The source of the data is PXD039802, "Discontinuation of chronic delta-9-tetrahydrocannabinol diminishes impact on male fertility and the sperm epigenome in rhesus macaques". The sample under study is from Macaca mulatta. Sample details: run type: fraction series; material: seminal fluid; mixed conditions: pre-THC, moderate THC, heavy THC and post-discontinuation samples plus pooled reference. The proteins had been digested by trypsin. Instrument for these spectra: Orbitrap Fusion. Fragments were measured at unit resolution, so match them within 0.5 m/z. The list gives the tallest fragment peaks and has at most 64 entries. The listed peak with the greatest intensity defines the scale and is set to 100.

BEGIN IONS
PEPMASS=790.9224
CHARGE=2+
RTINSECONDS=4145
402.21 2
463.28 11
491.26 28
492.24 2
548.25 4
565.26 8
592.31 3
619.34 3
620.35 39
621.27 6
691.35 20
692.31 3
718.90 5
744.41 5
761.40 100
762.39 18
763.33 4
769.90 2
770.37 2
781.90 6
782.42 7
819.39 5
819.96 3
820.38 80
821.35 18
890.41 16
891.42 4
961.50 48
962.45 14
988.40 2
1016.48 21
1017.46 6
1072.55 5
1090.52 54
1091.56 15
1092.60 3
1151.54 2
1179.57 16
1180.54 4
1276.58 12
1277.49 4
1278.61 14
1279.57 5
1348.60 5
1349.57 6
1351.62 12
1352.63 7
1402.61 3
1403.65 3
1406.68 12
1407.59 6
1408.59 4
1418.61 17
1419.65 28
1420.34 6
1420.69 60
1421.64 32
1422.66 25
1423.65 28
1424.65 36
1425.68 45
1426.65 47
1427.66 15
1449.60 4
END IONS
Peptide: (+304.21)-WEAEPVYVQR - very strong, 99%
Modified residues: a TMTpro tag on the N-terminus | Mass error: -1.1 ppm | Matched intensity: 58% | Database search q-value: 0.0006 | Measured neutral mass: 1579.830 Da | Residues whose order the peaks leave open: P5-V6
Annotated peaks: 761.40 = y6; 820.38 = b4; 1090.52 = y9; 961.50 = y8; 620.35 = b2; 491.26 = b1; 1016.48 = b6; 691.35 = b3; 762.39 = y6 iso1; 821.35 = b4 iso1; 890.41 = y7; 1179.57 = b7; 1091.56 = y9 iso1; 1278.61 = b8; 962.45 = y8 iso1; 1406.68 = b9; 463.28 = a1; 565.26 = y4; 1407.59 = b9 iso1; 1017.46 = b6 iso1; 621.27 = b2 iso1; 781.90 = precursor-18^2; 744.41 = y6-17; 1279.57 = b8 iso1; 1072.55 = y9-18; 891.42 = y7 iso1; 1180.54 = b7 iso1; 548.25 = y4-17; 592.31 = a2; 692.31 = b3 iso1; 492.24 = b1 iso1; 402.21 = y3; 1151.54 = a7